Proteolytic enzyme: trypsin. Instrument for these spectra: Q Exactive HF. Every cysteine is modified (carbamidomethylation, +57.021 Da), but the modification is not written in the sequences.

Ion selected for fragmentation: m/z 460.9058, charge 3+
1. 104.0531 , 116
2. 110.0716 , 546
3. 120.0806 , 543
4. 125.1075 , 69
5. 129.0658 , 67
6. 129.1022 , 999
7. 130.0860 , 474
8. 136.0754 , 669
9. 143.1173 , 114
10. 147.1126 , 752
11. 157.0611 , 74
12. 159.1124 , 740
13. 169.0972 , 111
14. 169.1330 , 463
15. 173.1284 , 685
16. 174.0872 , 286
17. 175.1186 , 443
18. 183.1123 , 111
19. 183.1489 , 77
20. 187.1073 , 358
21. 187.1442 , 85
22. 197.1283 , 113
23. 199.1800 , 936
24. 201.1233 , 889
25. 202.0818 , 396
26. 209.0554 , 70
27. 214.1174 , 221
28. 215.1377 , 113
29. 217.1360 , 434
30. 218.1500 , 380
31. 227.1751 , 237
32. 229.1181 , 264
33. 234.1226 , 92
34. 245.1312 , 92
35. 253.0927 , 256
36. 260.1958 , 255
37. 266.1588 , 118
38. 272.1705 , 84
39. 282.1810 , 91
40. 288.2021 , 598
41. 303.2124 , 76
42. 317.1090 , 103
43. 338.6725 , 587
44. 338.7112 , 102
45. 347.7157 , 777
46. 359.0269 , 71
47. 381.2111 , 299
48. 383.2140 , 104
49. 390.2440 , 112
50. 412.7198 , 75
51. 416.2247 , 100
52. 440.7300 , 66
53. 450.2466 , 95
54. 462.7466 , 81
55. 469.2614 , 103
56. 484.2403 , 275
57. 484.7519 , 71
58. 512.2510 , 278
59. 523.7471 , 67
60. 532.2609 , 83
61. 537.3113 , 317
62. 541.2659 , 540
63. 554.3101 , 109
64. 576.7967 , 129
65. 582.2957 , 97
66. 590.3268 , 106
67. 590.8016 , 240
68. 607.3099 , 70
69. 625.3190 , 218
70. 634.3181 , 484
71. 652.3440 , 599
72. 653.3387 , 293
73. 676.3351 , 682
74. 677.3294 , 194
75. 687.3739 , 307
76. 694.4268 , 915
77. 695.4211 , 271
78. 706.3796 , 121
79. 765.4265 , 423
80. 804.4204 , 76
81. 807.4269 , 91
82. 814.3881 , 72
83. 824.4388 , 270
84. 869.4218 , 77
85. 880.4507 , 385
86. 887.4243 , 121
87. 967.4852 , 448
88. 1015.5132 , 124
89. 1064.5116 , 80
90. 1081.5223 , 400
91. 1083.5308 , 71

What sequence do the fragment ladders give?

The neutral mass of the precursor (m/z 460.9058, 3+) is 1379.696 Da.

y ions read from the C-terminal end; the starting point is water plus a proton (19.018):
y1 175.1186: +156.1008 = R
y2 303.2124: +128.0938 = K
y3 390.2440: +87.0316 = S
y4 537.3113: +147.0673 = F
y5 652.3440: +115.0327 = D
y6 765.4265: +113.0825 = L/I
y7 880.4507: +115.0242 = D
y8 967.4852: +87.0345 = S
y9 1081.5223: +114.0371 = N
From the end of the y ladder to the whole peptide (MH+): 299.18 = a gap, perhaps L/I + W

The steps fix (299.18 Da)NSDLDFSKR, where a mass stands for residues that they leave open. Read L as L or I.

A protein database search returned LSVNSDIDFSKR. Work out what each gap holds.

Gap 299.18 -> LSV (299.185)
Total: 1379.704 Da calculated, 1379.696 Da from the precursor.

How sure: high
Marked peaks: 120.0806 = imm(F), 173.1284 = a2, 175.1186 = y1, 183.1123 = b2-H2O, 201.1233 = b2, 282.1810 = b3-H2O, 303.2124 = y2, 317.1090 = internal-NSD, 383.2140 = y6 2+, 390.2440 = y3, 440.7300 = y7 2+, 484.2403 = y8 2+, 532.2609 = y9-H2O 2+, 537.3113 = y4, 541.2659 = y9 2+, 582.2957 = y10-NH3 2+, 590.8016 = y10 2+, 625.3190 = y11-H2O 2+, 634.3181 = y11 2+, 652.3440 = y5, 765.4265 = y6, 880.4507 = y7, 967.4852 = y8, 1064.5116 = y9-NH3, 1081.5223 = y9